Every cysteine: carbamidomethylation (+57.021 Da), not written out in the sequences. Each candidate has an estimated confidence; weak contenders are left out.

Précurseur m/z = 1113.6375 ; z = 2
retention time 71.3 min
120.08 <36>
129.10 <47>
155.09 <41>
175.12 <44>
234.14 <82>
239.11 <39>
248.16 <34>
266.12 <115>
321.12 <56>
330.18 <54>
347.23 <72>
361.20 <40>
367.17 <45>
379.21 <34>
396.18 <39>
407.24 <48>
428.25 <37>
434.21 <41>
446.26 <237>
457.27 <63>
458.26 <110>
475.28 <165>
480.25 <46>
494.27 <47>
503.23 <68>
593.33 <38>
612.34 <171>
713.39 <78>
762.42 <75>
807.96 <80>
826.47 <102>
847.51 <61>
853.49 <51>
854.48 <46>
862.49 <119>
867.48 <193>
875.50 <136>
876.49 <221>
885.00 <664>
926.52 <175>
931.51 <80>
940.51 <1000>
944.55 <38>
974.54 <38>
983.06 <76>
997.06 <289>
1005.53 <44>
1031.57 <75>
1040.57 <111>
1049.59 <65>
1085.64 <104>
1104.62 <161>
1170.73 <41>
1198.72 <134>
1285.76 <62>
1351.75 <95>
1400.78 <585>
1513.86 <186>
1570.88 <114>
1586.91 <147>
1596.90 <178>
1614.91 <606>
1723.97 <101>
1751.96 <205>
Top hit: [-17.0265]-QGGLGPIRIPLLSDLTHQISK - very strong, 99%
Theoretical neutral mass: 2225.2532 Da | Mass error: +3.3 ppm | Matched intensity: 74% | Cleavages seen: 14 of 20 | Protein match: Peroxiredoxin-4 (PRDX4, Q13162) | Residues: 166-186
Matched peaks: 129.10 is y1-H2O+ | 234.14 is y2+ | 239.11 is int. TH | 266.12 is int. HQ | 347.23 is y3+ | 367.17 is int. THQ | 379.21 is int. HQI | 396.18 is b5+ | 457.27 is y4-H2O+ | 458.26 is y4-NH3+ | 475.28 is y4+ | 480.25 is int. LTHQ | 612.34 is y5+ | 713.39 is y6+ | 762.42 is b8+ | 807.96 is b16++ | 826.47 is y7+ | 847.51 is a9+ | 867.48 is b17-H2O++ | 875.50 is b9+ | 876.49 is b17++ | 931.51 is b18-H2O++ | 940.51 is b18++ | 944.55 is y17++ | 997.06 is b19++ | 1031.57 is b20-H2O++ | 1040.57 is b20++ | 1049.59 is y20-NH3++ | 1085.64 is b11+ | 1104.62 is p-H2O++ | 1170.73 is a12+ | 1198.72 is b12+ | 1285.76 is b13+ | 1351.75 is y12+ | 1400.78 is b14+ | 1513.86 is b15+ | 1586.91 is a16+ | 1596.90 is b16-H2O+ | 1614.91 is b16+ | 1723.97 is a17+ | 1751.96 is b17+

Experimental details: In terms of species, the sample is from Homo sapiens. Sample conditions: clinical group: histologically normal; time: fetal; material: liver; extract: basic reversed-phase peptide fractionation; method: basic reversed-phase fractionation, LTQ Orbitrap Elite; fraction: 04. Proteins were subjected to digestion with trypsin. The fragmentation method was HCD.